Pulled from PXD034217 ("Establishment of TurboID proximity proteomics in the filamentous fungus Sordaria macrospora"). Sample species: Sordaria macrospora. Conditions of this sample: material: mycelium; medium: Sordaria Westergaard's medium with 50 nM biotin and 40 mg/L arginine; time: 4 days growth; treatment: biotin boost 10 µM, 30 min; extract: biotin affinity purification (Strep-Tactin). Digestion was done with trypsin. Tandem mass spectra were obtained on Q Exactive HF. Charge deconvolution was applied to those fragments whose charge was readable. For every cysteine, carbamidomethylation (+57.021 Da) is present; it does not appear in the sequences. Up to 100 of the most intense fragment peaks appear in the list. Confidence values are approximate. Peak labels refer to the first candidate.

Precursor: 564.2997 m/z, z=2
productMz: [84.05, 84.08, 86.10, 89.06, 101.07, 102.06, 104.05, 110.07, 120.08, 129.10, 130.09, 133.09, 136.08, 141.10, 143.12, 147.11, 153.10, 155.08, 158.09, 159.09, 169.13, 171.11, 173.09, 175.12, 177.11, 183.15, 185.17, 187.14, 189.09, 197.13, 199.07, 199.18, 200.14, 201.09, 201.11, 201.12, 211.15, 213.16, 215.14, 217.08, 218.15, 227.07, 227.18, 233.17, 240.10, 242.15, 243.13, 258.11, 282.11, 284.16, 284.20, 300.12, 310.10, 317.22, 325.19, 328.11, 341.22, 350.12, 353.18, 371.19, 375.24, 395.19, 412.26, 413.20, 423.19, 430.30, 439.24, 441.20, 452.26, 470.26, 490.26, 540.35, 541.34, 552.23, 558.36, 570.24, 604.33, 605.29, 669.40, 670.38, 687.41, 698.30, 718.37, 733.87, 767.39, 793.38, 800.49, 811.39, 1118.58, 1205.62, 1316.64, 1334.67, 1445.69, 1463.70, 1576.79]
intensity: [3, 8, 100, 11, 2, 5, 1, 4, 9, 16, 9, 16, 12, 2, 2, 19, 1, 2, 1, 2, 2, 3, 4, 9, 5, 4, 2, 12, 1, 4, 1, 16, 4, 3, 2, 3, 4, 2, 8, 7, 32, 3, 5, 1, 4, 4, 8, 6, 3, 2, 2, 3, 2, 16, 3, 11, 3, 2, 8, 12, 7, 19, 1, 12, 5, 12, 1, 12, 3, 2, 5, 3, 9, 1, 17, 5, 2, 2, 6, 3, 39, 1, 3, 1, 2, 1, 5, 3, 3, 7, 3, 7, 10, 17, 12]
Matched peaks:
147.11 → y1
218.15 → y2
317.22 → y3
430.30 → y4
558.36 → y5
687.41 → y6
800.49 → y7
227.07 → b2
328.11 → b3
441.20 → b4
570.24 → b5
698.30 → b6
811.39 → b7
129.10 → y1-H2O
130.09 → y1-NH3
200.14 → y2-H2O
201.12 → y2-NH3
541.34 → y5-NH3
669.40 → y6-H2O
670.38 → y6-NH3
310.10 → b3-H2O
423.19 → b4-H2O
552.23 → b5-H2O
793.38 → b7-H2O
84.05 → a1
199.07 → a2
300.12 → a3
413.20 → a4
143.12 → internal VA-CO
171.11 → internal VA
185.17 → internal LV-CO
187.14 → internal TL-CO
189.09 → internal DT-CO
197.13 → internal TL-H2O
213.16 → internal LV
215.14 → internal TL
217.08 → internal DT
240.10 → internal EQ-H2O
242.15 → internal QL
243.13 → internal LE
258.11 → internal EQ
284.20 → internal LVA
341.22 → internal QLV
353.18 → internal LEQ-H2O
371.19 → internal LEQ
412.26 → internal QLVA
470.26 → internal EQLV
84.08 → imm K-NH3
86.10 → imm L/I
101.07 → imm Q
102.06 → imm E
Interpretation: [-17.0265]-QDTLEQLVAK
Certainty: 0.99
Modifications: cyclisation to pyroglutamate on the N-terminus
Error: -1.9 ppm
Cleavages seen: 8 of 9
Protein: ubiquitinyl hydrolase 1 (SMACR_02643, A0A8S9A397)
Protein positions: 634-643
Organism: Sordaria macrospora
Stretches of unproven order: Q1-D2